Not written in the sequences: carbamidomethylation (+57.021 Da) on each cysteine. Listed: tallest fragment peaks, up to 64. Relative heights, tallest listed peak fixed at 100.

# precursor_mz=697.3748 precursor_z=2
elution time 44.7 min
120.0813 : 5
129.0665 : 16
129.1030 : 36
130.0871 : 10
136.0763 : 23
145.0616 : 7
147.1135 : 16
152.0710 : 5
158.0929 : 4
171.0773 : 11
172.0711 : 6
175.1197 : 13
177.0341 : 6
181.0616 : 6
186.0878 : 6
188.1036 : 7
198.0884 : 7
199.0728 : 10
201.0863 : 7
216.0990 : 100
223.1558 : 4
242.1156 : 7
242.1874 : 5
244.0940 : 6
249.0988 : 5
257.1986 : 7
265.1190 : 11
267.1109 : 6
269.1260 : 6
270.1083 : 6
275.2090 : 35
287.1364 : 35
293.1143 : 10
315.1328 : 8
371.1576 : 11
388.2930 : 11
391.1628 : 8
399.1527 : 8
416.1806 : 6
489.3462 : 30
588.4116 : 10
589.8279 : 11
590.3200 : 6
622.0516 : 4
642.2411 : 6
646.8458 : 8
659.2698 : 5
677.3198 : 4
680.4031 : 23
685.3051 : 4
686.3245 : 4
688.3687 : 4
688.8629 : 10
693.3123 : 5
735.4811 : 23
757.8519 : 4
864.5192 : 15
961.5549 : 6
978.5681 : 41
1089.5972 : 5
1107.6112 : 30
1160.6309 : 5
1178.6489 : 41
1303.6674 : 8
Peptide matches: {"TNAENEFVTIKK": "probable, 90%"}
Intensity explained: 73%
Backbone bonds with an ion: 11 of 11
Order taken from the database: none
Marked peaks: 147.1135: y1; 275.2090: y2; 388.2930: y3; 489.3462: y4; 588.4116: y5; 735.4811: y6; 864.5192: y7; 978.5681: y8; 1107.6112: y9; 1178.6489: y10; 589.8279: y10++; 646.8458: y11++; 216.0990: b2; 287.1364: b3; 416.1806: b4; 659.2698: b6; 129.1030: y1-H2O; 130.0871: y1-NH3; 257.1986: y2-H2O; 1089.5972: y9-H2O; 1160.6309: y10-H2O; 198.0884: b2-H2O; 199.0728: b2-NH3; 269.1260: b3-H2O; 270.1083: b3-NH3; 399.1527: b4-NH3; 642.2411: b6-NH3; 188.1036: a2; 688.3687: precursor-H2O++; 688.8629: precursor-NH3++; 158.0929: internal NA-CO; 186.0878: internal NA; 201.0863: internal AE; 242.1874: internal IK; 244.0940: internal EN; 315.1328: internal NAE; 391.1628: internal NEF; 120.0813: Imm-F

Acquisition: The sample was taken from Homo sapiens. The sample: strain: HEK293; material: cells; method: affinity purification LC-MS/MS, Q Exactive. Proteolytic enzyme: trypsin. Spectra were acquired by HCD fragmentation.